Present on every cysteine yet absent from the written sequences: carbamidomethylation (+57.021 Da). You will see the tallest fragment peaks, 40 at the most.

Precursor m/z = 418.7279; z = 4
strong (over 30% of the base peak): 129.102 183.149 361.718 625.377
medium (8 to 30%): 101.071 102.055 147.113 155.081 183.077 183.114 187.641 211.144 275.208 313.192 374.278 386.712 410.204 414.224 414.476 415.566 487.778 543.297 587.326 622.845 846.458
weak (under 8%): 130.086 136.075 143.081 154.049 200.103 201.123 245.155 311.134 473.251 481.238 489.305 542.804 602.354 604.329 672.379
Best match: QAEVAAQKELDDVKK - 99%
PTMs: none
Calculated monoisotopic mass: 1670.8839 Da
Error: -0.8 ppm
Cleavages seen: 12 of 14
Protein's organism: Bacteroides intestinalis
Observed mass: 1670.882 Da
Annotation: y1 +K 147.113 | y2 +K 275.208 | y3 +V 374.278 | y3++ 187.641 | y4 +D 489.305 | y4++ 245.155 | y5 +D 604.329 | y7 +EL 846.458 | y8++ +K 487.778 | y10++ +AQ 587.326 | y11++ +A 622.845 | y11+++ 415.566 | y12++ +V 672.379 | y14++++ +AE 386.712 | b2 +QA 200.103 | y1-H2O 129.102 | y1-NH3 130.086 | y9-H2O++ 542.804 | y9-NH3++ 543.297 | b2-NH3 183.077 | b3-H2O 311.134 | b4-H2O 410.204 | b5-H2O 481.238 | a1 101.071 | p-H2O++++ 414.224 | internal AA 143.081 | imm(E) 102.055 | p-H2O++++ isotope 414.476

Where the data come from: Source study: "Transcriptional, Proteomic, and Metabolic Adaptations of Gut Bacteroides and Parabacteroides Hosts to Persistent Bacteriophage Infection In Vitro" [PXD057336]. The proteins had been digested by trypsin. Spectra were recorded on Orbitrap Exploris 480 using HCD fragmentation.